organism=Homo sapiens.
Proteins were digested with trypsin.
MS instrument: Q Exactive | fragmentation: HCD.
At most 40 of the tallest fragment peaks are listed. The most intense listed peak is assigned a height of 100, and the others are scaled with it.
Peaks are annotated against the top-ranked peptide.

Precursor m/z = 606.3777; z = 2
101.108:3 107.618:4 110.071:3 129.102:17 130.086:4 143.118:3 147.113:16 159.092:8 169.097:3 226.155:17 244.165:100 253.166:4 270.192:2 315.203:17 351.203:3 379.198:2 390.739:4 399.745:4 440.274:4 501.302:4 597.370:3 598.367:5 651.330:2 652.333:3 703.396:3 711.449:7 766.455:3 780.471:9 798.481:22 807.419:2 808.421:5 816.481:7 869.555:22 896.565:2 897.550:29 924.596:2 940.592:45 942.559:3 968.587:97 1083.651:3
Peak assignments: y1+ +K at 147.113, y2+ +P at 244.165, y3+ +A at 315.203, y5+ +SV at 501.302, y9+ at 942.559, b2+ +LR at 270.192, b5+ +QSL at 598.367, b6+ +L at 711.449, b7+ +S at 798.481, b7++ at 399.745, b8+ +V at 897.550, b9+ +A at 968.587, y1-H2O+ at 129.102, y1-NH3+ at 130.086, y2-H2O+ at 226.155, b2-NH3+ at 253.166, b7-H2O+ at 780.471, b7-H2O++ at 390.739, b8-H2O++ at 440.274, a8+ at 869.555, a9+ at 940.592, parent-H2O++ at 597.370, int(AP) at 169.097, imm. K at 101.108
Proposed peptide: LRQSLLSVAPK, probability 99%
Modified residues: none | Molecular formula: C54H98N16O15 | Calculated monoisotopic mass: 1210.7398 Da | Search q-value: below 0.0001 | Protein: 4-aminobutyrate aminotransferase, mitochondrial (ABAT, P80404) | Residues: 143-153